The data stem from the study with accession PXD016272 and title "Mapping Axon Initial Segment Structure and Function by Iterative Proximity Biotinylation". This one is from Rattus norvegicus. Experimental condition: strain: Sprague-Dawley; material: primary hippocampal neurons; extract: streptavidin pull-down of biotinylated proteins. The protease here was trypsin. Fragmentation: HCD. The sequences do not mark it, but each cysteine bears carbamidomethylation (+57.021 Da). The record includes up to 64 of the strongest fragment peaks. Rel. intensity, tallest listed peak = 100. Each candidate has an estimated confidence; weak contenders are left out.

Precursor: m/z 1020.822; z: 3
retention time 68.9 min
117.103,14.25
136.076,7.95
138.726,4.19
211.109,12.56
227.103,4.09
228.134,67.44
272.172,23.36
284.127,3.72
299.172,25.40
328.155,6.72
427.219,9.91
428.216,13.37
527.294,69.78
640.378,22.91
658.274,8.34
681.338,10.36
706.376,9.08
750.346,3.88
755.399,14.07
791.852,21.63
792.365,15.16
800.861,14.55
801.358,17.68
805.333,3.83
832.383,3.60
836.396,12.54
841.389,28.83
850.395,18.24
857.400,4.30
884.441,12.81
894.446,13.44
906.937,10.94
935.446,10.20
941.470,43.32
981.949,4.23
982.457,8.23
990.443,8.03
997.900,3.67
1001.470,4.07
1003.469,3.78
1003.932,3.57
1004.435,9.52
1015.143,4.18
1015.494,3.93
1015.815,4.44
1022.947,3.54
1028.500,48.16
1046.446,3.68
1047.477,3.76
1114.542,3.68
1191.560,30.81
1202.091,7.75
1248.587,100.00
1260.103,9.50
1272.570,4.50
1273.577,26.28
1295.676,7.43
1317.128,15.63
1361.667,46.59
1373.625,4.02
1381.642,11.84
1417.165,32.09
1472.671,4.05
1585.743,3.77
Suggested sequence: VQAEN[Deamidated]DFGKGPEPETVIGYSGEDLPSAPR
Estimated probability: 0.75
Lower-ranked matches: another sequence or form (prob. 0.25)
Observed mass: 3059.444 Da
Identified fragments: 1248.587 (y(12)) | 527.294 (y(5)) | 228.134 (b(2)) | 1028.500 (y(10)) | 1361.667 (y(13)) | 941.470 (y(9)) | 1417.165 (y(27)++) | 1191.560 (y(11)) | 841.389 (b(16)-H2O++) | 1273.577 (b(12)) | 299.172 (b(3)) | 272.172 (y(2)) | 640.378 (y(6)) | 791.852 (b(15)-H2O++) | 850.395 (b(16)++) | 801.358 (b(15)++ 13C) | 1317.128 (y(25)++) | 800.861 (b(15)++) | 755.399 (y(7)) | 894.446 (y(17)++) | 428.216 (b(4)) | 884.441 (y(8)) | 211.109 (b(2)-NH3) | 1381.642 (y(26)++) | 906.937 (b(17)++) | 681.338 (y(13)++) | 935.446 (b(18)++) | 427.219 (internal PETV) | 658.274 (b(6)) | 990.443 (b(9)) | 136.076 (Imm-Y) | 1202.091 (y(23)++) | 1015.143 (precursor-NH3+++) | 227.103 (internal PE) | 1472.671 (y(28)-NH3++) | 805.333 (b(7)) | 1047.477 (b(10)) | 284.127 (internal GPE)